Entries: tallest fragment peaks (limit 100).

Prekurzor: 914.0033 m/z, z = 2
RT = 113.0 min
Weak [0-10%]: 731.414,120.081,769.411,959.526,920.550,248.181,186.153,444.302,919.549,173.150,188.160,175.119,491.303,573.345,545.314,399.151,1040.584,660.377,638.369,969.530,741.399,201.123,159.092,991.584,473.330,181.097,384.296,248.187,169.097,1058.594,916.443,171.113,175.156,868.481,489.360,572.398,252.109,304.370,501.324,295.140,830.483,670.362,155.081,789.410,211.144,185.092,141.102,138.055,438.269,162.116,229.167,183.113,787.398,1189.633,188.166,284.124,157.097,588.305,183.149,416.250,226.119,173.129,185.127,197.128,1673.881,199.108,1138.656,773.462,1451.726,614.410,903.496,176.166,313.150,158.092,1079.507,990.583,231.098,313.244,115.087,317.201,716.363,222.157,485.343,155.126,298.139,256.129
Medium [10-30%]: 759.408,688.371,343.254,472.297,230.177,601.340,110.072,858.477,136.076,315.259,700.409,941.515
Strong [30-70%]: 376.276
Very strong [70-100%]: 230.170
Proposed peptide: [TMT6plex]-LEESAVTVMFDK[TMT6plex] (confidence 0.99)
Modifications: a TMT 6/10/11-plex tag on the N-terminus and a TMT 6/10/11-plex tag on K12
Theoretical neutral mass: 1825.9901 Da
Precursor mass error: +1.0 ppm
Share of listed intensity explained: 60%
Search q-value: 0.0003
From protein: Methionine adenosyltransferase 2 subunit beta (MAT2B, Q9NZL9)
Organism: Homo sapiens
Peak assignments:
  120.081 imm. F
  171.113 int(AV)
  173.129 int(VT-CO)
  183.113 int(VT-H2O)
  201.123 int(VT)
  230.170 intact tag
  315.259 a1
  343.254 b1
  376.276 y1
  444.302 a2
  472.297 b2
  491.303 y2
  573.345 a3
  601.340 b3
  638.369 y3
  660.377 a4
  670.362 b4-H2O
  688.371 b4
  731.414 a5
  741.399 b5-H2O
  759.408 b5
  769.411 y4
  830.483 a6
  858.477 b6
  868.481 y5
  941.515 b7-H2O
  959.526 b7
  969.530 y6
  1040.584 b8-H2O
  1058.594 b8
  1189.633 b9
  1451.726 b11

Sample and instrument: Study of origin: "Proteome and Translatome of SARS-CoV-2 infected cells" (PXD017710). The sample material stems from Homo sapiens. The sample: run type: fraction series; material: cells; fraction: 5. The proteins were cleaved with trypsin. Recorded with HCD fragmentation (instrument: Q Exactive HF).